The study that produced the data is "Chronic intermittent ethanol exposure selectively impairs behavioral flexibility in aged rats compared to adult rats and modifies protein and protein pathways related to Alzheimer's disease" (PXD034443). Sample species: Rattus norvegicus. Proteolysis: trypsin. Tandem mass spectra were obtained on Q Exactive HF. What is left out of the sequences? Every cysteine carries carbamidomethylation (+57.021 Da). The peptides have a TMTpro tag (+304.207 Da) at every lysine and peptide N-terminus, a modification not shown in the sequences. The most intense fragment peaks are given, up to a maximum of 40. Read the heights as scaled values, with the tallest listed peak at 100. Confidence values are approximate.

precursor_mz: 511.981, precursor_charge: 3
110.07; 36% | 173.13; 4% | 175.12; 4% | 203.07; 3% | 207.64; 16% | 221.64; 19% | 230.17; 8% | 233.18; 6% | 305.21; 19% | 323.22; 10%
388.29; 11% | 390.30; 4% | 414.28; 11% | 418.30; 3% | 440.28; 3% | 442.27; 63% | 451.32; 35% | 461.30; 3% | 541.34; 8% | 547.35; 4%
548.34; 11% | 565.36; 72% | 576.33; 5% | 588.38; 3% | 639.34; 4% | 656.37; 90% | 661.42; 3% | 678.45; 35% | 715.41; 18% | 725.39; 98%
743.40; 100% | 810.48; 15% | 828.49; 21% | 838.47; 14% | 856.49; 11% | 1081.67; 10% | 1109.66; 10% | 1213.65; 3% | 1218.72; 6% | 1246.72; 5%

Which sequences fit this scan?
HVDSIINK (prob. 0.99)

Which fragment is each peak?
110.07  H immonium
203.07  internal DS
221.64  b1^2
305.21  whole tag
414.28  a1
442.27  b1
451.32  y1
541.34  b2
547.35  y2-H2O
548.34  y2-NH3
565.36  y2
656.37  b3
661.42  y3-NH3
678.45  y3
715.41  a4
725.39  b4-H2O
743.40  b4
828.49  a5
838.47  b5-H2O
856.49  b5

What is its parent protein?
MAP7 domain-containing protein 1 (Map7d1, A0A8I5ZM56), residues 263 to 270.

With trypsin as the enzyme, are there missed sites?
None were missed.